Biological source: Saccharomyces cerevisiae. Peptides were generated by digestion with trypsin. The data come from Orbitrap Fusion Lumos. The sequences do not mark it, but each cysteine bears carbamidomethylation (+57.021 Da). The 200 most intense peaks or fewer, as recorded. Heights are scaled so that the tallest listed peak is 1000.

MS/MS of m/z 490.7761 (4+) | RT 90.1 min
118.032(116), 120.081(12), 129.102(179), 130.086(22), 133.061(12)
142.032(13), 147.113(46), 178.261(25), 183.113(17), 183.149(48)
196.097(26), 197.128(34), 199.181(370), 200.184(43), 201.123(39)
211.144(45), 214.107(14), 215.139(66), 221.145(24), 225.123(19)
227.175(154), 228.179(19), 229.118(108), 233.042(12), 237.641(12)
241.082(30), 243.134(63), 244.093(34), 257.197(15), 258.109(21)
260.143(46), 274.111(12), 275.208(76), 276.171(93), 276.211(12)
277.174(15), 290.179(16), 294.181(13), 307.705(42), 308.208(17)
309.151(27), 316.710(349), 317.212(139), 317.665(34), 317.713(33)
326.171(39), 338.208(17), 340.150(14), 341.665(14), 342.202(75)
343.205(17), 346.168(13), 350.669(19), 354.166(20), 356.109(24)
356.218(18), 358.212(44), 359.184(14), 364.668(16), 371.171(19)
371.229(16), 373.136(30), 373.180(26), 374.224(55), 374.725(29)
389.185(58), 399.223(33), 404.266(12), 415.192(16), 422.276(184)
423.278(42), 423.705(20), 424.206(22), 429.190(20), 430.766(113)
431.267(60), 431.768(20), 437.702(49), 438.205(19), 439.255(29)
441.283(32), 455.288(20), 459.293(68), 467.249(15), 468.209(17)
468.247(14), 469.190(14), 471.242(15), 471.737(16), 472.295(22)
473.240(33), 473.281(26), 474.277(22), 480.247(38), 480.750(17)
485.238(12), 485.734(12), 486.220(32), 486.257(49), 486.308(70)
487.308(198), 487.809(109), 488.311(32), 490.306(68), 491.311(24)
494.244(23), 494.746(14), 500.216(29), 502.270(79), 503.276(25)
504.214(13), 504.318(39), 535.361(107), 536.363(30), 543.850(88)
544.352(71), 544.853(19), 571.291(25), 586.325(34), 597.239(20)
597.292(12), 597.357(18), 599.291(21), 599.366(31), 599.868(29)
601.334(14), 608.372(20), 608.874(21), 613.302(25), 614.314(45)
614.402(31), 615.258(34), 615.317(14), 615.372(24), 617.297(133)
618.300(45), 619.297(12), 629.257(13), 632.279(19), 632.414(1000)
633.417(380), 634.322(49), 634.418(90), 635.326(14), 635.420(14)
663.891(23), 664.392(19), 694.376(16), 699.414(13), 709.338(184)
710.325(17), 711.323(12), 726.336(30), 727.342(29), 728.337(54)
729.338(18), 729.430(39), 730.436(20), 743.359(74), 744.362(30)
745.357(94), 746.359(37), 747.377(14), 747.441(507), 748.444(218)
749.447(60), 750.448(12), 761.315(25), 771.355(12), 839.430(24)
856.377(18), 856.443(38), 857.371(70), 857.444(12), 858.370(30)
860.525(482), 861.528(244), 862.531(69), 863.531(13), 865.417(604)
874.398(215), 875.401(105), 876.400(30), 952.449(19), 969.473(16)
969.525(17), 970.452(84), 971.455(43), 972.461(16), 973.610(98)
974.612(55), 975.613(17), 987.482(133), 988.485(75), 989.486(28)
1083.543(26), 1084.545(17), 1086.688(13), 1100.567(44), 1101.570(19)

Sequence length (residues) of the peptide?
The peptide is 16 residues long.

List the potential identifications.
* MKELDQELIIDPLFKK, 0.99

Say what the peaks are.
147.113 y(1) +K, 275.208 y(2) +K, 422.276 y(3) +F, 535.361 y(4) +L, 632.414 y(5) +P, 316.710 y(5)^2+, 747.441 y(6) +D, 374.224 y(6)^2+, 860.525 y(7) +I, 430.766 y(7)^2+, 973.610 y(8) +I, 487.308 y(8)^2+, 1086.688 y(9) +L, 543.850 y(9)^2+, 608.372 y(10)^2+ +E, 260.143 b(2) +MK, 389.185 b(3) +E, 502.270 b(4) +L, 617.297 b(5) +D, 309.151 b(5)^2+, 745.357 b(6) +Q, 373.180 b(6)^2+, 874.398 b(7) +E, 437.702 b(7)^2+, 987.482 b(8) +L, 494.244 b(8)^2+, 1100.567 b(9) +I, 129.102 y(1)-H2O, 130.086 y(1)-NH3, 257.197 y(2)-H2O, 404.266 y(3)-H2O, 729.430 y(6)-H2O, 599.366 y(10)-H2O^2+, 663.891 y(11)-NH3^2+, 371.171 b(3)-H2O, 485.238 b(4)-NH3, 599.291 b(5)-H2O, 364.668 b(6)-NH3^2+, 857.371 b(7)-NH3, 429.190 b(7)-NH3^2+, 969.473 b(8)-H2O, 970.452 b(8)-NH3, 485.734 b(8)-NH3^2+, 1083.543 b(9)-NH3, 474.277 a(4), 183.149 int. PL-CO, 199.181 int. LI-CO, 201.123 int. LD-CO, 211.144 int. PL, 215.139 int. EL-CO, 225.123 int. EL-H2O, 227.175 int. LI, 229.118 int. LD, 243.134 int. EL, 244.093 int. DQ, 258.109 int. QE, 276.171 int. FK, 326.171 int. IDP, 338.208 int. ELI-H2O, 342.202 int. IID, 356.218 int. ELI, 358.212 int. PLF, 371.229 int. KEL, 373.136 int. DQE, 439.255 int. IIDP, 455.288 int. LIID, 473.240 int. DPLF, 486.220 int. ELDQ, 486.257 int. KELD, 486.308 int. PLFK, 120.081 Imm-F, 200.184 int. LI-CO M+1, 228.179 int. LI M+1, 276.211 y(2) M+1, 277.174 int. FK M+1, 317.212 y(5)^2+ M+1, 317.713 y(5)^2+ M+2, 343.205 int. IID M+1, 374.725 y(6)^2+ M+1, 423.278 y(3) M+1, 431.267 y(7)^2+ M+1, 431.768 y(7)^2+ M+2, 438.205 b(7)^2+ M+1, 487.809 y(8)^2+ M+1, 488.311 y(8)^2+ M+2, 494.746 b(8)^2+ M+1, 503.276 b(4) M+1, 536.363 y(4) M+1, 544.352 y(9)^2+ M+1, 544.853 y(9)^2+ M+2, 599.868 y(10)-H2O^2+ M+1, 608.874 y(10)^2+ M+1, 618.300 b(5) M+1, 633.417 y(5) M+1, 634.418 y(5) M+2, 635.420 y(5) M+3, 664.392 y(11)-NH3^2+ M+1, 730.436 y(6)-H2O M+1, 746.359 b(6) M+1, 748.444 y(6) M+1, 749.447 y(6) M+2, 750.448 y(6) M+3, 858.370 b(7)-NH3 M+1, 861.528 y(7) M+1, 862.531 y(7) M+2, 863.531 y(7) M+3, 875.401 b(7) M+1, 876.400 b(7) M+2, 971.455 b(8)-NH3 M+1, 972.461 b(8)-NH3 M+2, 974.612 y(8) M+1, 975.613 y(8) M+2, 988.485 b(8) M+1, 989.486 b(8) M+2, 1084.545 b(9)-NH3 M+1, 1101.570 b(9) M+1

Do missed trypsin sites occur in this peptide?
Uncut after K2 and K15; total 2.

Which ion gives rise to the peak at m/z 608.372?
The signal at m/z 608.372 corresponds to y(10)^2+, namely the last 10 residues (ELIIDPLFKK), charge 2+.